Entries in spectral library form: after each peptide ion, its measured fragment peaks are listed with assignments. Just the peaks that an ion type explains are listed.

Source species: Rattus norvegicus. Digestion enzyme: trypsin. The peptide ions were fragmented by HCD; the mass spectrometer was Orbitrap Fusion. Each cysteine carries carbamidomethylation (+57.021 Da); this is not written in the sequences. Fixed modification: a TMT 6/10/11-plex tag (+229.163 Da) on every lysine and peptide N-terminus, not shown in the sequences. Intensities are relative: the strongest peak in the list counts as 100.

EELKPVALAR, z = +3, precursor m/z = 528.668
<peaks>
158.092;14% y1-NH3,
175.119;61% y1,
229.130;11% y2-NH3,
230.170;62% whole tag,
246.156;5% y2,
268.166;13% internal PVA,
331.218;10% a1,
342.214;6% y3-NH3,
359.214;18% b1,
381.250;5% internal PVAL,
430.278;8% y4,
460.261;9% a2,
479.803;90% b4²⁺,
488.256;29% b2,
492.333;8% y7²⁺,
548.875;21% y8²⁺,
573.346;5% a3,
577.864;65% b6²⁺,
601.341;15% b3,
609.372;6% y6-NH3,
613.384;100% b7²⁺,
626.399;50% y6,
669.925;31% b8²⁺
</peaks>
Confidence in the match: 99%